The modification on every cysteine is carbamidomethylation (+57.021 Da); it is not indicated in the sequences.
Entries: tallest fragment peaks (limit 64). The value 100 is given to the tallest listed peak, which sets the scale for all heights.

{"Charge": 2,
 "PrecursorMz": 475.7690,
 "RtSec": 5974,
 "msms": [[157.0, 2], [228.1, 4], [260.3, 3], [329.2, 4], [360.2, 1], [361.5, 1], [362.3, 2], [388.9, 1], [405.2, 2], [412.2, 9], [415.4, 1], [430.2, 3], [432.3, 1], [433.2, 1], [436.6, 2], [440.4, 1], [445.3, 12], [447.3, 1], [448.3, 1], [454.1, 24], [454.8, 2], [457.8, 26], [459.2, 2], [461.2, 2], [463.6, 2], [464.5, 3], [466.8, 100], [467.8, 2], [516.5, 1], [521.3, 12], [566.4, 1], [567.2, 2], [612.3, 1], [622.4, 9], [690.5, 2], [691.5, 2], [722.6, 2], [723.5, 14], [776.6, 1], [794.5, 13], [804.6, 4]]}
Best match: (+43.01)-LATTGGFLK
How sure: highly likely, 85%
Mods: carbamylation on the N-terminus
Formula: C43H71N11O13
Backbone bonds with an ion: 7 of 8
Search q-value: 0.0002
Source protein: Cyclic di-AMP receptor A (darA, P37538)
Residues: 30-38
Protein's organism: Bacillus subtilis
Measured neutral mass: 949.523 Da
Identified fragments:
b1	157.0
b2	228.1
y2	260.3
b3	329.2
b4-18	412.2
b4	430.2
y4	464.5
parent-18^2+	466.8
y5	521.3
y6	622.4
y7	723.5
y8	794.5
b8	804.6

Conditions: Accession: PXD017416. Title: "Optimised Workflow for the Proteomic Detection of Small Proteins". Organism of origin: Bacillus subtilis subsp. subtilis str. 168. Recorded for this sample: strain: 168 trp+; material: cells; extract: Lys-C digest; method: LTQ Orbitrap Elite, CID. Fragmentation by CID. MS2 resolution: low (0.5 m/z tolerance).